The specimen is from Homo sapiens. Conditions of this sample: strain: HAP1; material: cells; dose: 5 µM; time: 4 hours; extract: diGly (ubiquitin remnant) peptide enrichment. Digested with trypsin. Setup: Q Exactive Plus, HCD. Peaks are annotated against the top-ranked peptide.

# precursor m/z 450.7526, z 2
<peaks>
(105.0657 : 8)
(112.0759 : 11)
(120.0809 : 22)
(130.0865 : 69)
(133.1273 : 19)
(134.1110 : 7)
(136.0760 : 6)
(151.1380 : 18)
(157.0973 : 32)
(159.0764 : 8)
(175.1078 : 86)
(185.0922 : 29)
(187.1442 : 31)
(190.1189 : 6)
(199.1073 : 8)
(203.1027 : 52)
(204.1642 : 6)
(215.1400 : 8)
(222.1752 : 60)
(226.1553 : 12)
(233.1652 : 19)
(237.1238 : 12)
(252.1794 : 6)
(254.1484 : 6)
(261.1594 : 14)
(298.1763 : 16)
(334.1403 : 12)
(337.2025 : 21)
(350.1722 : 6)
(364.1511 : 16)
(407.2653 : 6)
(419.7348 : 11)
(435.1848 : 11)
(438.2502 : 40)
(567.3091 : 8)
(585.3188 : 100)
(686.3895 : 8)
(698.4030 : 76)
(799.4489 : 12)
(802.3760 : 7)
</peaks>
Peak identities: y1 +K(+4) (151.1380); y2 +A (222.1752); y3 +D (337.2025); y4 +T (438.2502); y5 +F (585.3188); y6 +I (698.4030); y7 +T (799.4489); b2 +TT (203.1027); y1-H2O (133.1273); y1-NH3 (134.1110); y2-H2O (204.1642); y5-H2O (567.3091); b2-H2O (185.0922); b3-H2O (298.1763); a2 (175.1078); internal-TI-CO (187.1442); internal-TI (215.1400); internal-IF-CO (233.1652); internal-IF (261.1594); internal-FTD (364.1511); internal-FTDA (435.1848); Imm-F (120.0809)
Rank 1: TTIFTDAK(+4) - 0.99
PTMs: a SILAC label on K8; Calculated monoisotopic mass: 899.4902 Da; Precursor mass error: +0.5 ppm; Backbone bonds with an ion: 7 of 7; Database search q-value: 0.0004; Organism: Homo sapiens; Stretches of unproven order: none